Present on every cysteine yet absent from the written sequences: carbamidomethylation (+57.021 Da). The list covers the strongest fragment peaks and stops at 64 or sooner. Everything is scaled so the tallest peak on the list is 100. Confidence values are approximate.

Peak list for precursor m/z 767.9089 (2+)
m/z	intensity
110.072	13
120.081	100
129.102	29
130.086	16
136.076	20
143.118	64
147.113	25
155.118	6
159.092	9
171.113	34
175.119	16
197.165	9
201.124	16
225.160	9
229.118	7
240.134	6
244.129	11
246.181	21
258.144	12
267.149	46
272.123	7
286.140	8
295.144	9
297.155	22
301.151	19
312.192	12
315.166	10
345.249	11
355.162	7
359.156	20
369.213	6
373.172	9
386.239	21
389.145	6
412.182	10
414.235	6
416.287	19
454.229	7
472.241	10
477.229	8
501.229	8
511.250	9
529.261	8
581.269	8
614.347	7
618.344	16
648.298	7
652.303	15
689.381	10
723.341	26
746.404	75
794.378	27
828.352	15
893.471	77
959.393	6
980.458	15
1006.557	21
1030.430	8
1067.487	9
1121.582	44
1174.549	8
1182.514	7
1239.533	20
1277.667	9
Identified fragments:
120.081	imm F
129.102	y1-H2O
130.086	y1-NH3
143.118	a2
147.113	y1
171.113	b2
201.124	int. IS
229.118	int. DL
240.134	b3-H2O
244.129	int. SGV
246.181	y2
258.144	b3
272.123	int. GVD
286.140	int. DAV
297.155	b4-H2O
315.166	b4
345.249	y3
359.156	int. SGVD
373.172	int. SDAV
386.239	a5
414.235	b5
416.287	y4
511.250	b6-H2O
529.261	b6
618.344	y6
689.381	y7
746.404	y8
893.471	y9
1006.557	y10
1121.582	y11
1277.667	y13
Peptide: GISGVDLFGASDAVVK
Posterior probability: 99%
Runners-up: none found
Share of listed intensity explained: 64%
Cleavages seen: 13 of 15
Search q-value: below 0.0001
From protein: Coatomer subunit alpha (copa, A0A8C4DT67)
Observed mass: 1533.803 Da

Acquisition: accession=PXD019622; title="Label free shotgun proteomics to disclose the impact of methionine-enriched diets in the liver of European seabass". Sampled organism(s): Dicentrarchus labrax. Recorded for this sample: material: liver; time: 85 days of feeding. Protease used: trypsin. Analysis was carried out on Q Exactive.